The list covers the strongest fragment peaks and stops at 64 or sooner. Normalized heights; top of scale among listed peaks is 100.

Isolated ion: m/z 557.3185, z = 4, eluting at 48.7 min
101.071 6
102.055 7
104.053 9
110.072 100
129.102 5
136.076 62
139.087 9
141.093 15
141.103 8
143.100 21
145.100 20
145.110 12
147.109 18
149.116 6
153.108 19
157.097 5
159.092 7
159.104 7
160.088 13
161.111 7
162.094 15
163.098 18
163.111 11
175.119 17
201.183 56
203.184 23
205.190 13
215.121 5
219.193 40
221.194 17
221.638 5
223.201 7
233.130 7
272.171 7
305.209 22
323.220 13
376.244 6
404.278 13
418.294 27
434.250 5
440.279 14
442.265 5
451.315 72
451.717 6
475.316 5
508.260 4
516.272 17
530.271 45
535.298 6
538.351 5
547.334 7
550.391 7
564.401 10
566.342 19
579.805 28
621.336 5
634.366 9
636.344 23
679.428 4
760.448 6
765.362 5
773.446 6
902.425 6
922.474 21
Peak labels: imm(E) (102.055); imm(H) (110.072); imm(Y) (136.076); cleaved tag (305.209); y1 (451.315); b7^2 (530.271); b2 (535.298); y2 (566.342); b8^2 (579.805); b3 (634.366); b9^2 (636.344); y3 (679.428); b6 (922.474)
ID: [iTRAQ8plex]-TEVSSNHVLIYLDK[iTRAQ8plex]
Estimated probability: 99%
Molecular formula: C86[13C]14H164N24[15N]2O30 | Monoisotopic mass: 2225.2517 Da | Mass error: -3.1 ppm | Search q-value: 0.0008 | Residues the ladder does not order: T1-E2, S4-N6, I10-Y11

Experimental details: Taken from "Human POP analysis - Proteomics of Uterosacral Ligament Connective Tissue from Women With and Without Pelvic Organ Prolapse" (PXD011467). Sample species: Homo sapiens. Sample details: material: uterosacral ligament connective tissue. Protein digestion was performed with trypsin. Instrument = Q Exactive.